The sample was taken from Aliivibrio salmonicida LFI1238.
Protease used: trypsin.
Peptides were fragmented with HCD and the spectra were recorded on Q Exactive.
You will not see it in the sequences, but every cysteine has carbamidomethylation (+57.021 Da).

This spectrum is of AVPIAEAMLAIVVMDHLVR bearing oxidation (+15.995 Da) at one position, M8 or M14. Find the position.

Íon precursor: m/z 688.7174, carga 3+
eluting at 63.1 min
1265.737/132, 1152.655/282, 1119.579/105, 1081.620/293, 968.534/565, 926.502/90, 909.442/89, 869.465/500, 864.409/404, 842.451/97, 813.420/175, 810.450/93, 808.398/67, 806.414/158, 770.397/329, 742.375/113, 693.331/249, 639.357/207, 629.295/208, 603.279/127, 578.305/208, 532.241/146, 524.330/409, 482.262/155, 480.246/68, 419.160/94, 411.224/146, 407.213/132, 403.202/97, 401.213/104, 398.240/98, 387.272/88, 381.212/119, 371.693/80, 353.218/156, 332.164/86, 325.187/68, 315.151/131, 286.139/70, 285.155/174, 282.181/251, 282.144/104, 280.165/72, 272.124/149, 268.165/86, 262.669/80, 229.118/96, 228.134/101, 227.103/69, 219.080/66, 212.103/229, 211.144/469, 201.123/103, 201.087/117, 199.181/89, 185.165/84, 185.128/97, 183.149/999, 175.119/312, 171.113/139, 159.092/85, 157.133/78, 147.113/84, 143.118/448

The modified residue is M8: AVPIAEAM[Oxidation]LAIVVMDHLVR. Compatible with y6 at 770.397, y7 at 869.465 and y8 at 968.534: M8. Not compatible: M14.

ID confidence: 99%
Ions assigned: 143.118 a2; 171.113 b2; 175.119 y1; 262.669 y4++; 268.165 b3; 272.124 int(AEA); 282.181 int(PIA); 332.164 int(AM[Oxidation]L); 387.272 y3; 403.202 int(AM[Oxidation]LA); 411.224 int(PIAE); 419.160 int(AEAM[Oxidation]); 482.262 int(PIAEA); 524.330 y4; 629.295 int(PIAEAM[Oxidation]); 639.357 y5; 770.397 y6; 810.450 y15-CH4SO++; 842.451 y15++; 869.465 y7; 968.534 y8; 1081.620 y9; 1152.655 y10; 1265.737 y11